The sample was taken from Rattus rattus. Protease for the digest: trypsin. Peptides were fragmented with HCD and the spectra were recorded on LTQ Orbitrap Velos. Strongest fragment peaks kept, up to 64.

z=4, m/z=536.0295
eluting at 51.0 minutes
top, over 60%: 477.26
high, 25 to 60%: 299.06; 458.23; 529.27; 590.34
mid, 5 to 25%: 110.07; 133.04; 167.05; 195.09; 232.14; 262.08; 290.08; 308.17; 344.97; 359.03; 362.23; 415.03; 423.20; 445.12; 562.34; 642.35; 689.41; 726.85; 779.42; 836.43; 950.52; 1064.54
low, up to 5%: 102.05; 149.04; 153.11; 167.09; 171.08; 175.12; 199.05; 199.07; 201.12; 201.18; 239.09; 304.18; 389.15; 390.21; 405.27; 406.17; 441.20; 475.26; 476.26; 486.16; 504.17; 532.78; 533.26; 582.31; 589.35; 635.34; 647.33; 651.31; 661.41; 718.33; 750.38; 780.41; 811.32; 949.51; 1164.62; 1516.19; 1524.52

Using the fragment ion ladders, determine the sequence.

Precursor m/z 536.0295 at 4+ works out to 2140.089 Da neutral mass.

y series, read from the C-terminus, starting from water plus a proton (19.018):
y1 175.12: +156.10 = R
y2 232.14: +57.02 = G
y4 458.23: +226.09 = perhaps E + P (order unknown)
y5 529.27: +71.04 = A
y6 642.35: +113.08 = L/I
y7 779.42: +137.07 = H
y8 836.43: +57.01 = G
y9 949.51: +113.08 = L/I
y10 1064.54: +115.03 = D
Step from the last y ion to MH+: 1076.56 = a gap that this step does not resolve

b series, read from the N-terminus, starting from a proton (1.007):
b1 362.23: +361.22 = G with the terminal +304.21
b2 477.26: +115.03 = D
b3 590.34: +113.08 = L/I
b4 689.41: +99.07 = V

Between the cleavages of b 689.41 and y 1064.54, by the precursor mass: 388.15 = a gap that this step does not resolve

Putting the steps together: (itraq8)-GDLV<388.15>DLGHLA<226.09>GR. This is not a full sequence. L stands for leucine or isoleucine, which have the same mass.

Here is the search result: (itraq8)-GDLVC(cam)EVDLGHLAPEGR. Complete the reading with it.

388.15: C(cam)EV, 388.142 by calculation
226.09: PE, 226.095 by calculation
The peptide's calculated mass is 2140.089 Da.

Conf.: very high, 99%
Ion assignments:
477.26,b2
590.34,b3
529.27,y5
458.23,y4
232.14,y2
642.35,y6
290.08,internal-C(cam)E
110.07,imm H
836.43,y8
133.04,imm C(cam)
689.41,b4
262.08,internal-C(cam)E-CO
726.85,y13^2+
308.17,internal-LGH
423.20,internal-DLGH
362.23,b1
195.09,internal-GH
562.34,a3
950.52,y9 iso1
779.42,y7
1064.54,y10
949.51,y9
661.41,a4
390.21,y7^2+
504.17,internal-C(cam)EVD
389.15,internal-VC(cam)E
441.20,y4-NH3
475.26,y9^2+
175.12,y1
102.05,imm E
167.09,internal-GH-CO
532.78,y10^2+
750.38,b11^2+
718.33,y13-NH3^2+
582.31,y11^2+